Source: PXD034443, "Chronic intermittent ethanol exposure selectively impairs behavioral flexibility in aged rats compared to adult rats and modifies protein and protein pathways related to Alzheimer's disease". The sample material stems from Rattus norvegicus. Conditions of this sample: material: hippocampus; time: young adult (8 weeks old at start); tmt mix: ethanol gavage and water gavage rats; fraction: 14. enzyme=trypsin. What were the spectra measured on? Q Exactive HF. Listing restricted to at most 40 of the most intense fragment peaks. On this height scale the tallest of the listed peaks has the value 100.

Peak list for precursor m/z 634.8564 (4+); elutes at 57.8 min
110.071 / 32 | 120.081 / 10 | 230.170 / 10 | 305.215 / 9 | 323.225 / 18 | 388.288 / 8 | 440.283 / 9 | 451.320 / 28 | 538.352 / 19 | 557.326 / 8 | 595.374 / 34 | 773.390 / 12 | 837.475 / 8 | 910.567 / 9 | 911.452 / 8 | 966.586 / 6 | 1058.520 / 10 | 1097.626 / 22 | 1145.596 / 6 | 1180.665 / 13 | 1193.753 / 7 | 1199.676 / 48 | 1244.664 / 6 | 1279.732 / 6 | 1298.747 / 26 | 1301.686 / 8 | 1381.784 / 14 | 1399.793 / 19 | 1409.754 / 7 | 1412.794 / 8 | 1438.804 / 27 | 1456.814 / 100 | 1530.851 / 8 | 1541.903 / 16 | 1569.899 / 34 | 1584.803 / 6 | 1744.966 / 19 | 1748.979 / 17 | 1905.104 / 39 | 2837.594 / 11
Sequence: (tmtpro)-K(tmtpro)GDGMTVTGLMNQGSK(tmtpro)
Confidence in the match: 0.90
Formula: C89[13C]21H189N23[15N]6O33S2
Calculated monoisotopic mass: 2535.3971 Da
Precursor error: -0.2 ppm
Cleavages seen: 6 of 15
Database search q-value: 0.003
Measured neutral mass: 2535.396 Da
Residues whose order the peaks leave open: K1-G4, T6-M11, N12-Q13
Fragment ions:
* 451.320 = y1
* 538.352 = y2
* 595.374 = y3
* 837.475 = y5
* 966.586 = b4
* 1097.626 = b5
* 1180.665 = b6-H2O
* 1279.732 = b7-H2O
* 305.215 = cleaved tag